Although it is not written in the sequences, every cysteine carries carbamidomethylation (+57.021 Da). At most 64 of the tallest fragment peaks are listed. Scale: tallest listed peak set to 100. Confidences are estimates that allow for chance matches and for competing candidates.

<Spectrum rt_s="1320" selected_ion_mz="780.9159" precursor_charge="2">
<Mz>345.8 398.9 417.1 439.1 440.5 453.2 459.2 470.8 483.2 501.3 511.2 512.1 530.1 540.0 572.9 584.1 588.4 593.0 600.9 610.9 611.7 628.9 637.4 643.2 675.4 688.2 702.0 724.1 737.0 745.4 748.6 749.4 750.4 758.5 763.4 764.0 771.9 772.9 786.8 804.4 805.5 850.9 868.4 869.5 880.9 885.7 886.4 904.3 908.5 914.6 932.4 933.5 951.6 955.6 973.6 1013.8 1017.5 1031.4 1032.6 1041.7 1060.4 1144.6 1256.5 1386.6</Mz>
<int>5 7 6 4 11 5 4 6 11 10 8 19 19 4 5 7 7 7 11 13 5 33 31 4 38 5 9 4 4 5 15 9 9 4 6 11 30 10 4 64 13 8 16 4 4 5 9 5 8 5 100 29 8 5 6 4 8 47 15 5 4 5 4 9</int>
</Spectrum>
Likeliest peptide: ASEELVKESSNIVR (prob. 99%)
Mods: none
Formula: C65H113N19O25
Theoretical neutral mass: 1559.8155 Da
Precursor mass error: +1.1 ppm
Cleavages seen: 11 of 13
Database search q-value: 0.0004
Protein match: Ribonuclease J (rnj, A0A2T5IRE2)
Location: 493-506
Precursor neutral mass: 1559.817 Da
Fragment assignments:
| m/z | ion |
|---|---|
| 932.4 | y8+ |
| 804.4 | y7+ |
| 1031.4 | y9+ |
| 675.4 | y6+ |
| 637.4 | y11++ |
| 771.9 | precursor-H2O++ |
| 933.5 | y8+ M+1 |
| 530.1 | b5+ |
| 512.1 | b5-H2O+ |
| 868.4 | b8-H2O+ |
| 805.5 | y7+ M+1 |
| 483.2 | y4-H2O+ |
| 501.3 | y4+ |
| 702.0 | y12++ |
| 1386.6 | b13+ |
| 886.4 | b8+ |
| 588.4 | y5+ |
| 973.6 | b9+ |
| 417.1 | b4+ |
| 572.9 | y10++ |
| 1144.6 | y10+ |
| 745.4 | y13++ |
| 955.6 | b9-H2O+ |
| 1060.4 | b10+ |
| 1256.5 | y11-NH3+ |

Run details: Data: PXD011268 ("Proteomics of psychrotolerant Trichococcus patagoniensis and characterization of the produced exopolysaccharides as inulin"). The sample is from Trichococcus patagoniensis. Experimental condition: strain: DSM 18806T; material: cells; treatment: growth at 30 °C; extract: French press lysate, in-gel tryptic digest; fraction: gel slice a. Protease used: trypsin. Spectra were acquired by CID fragmentation; the instrument was LTQ Orbitrap. Fragment tolerance: 0.5 m/z.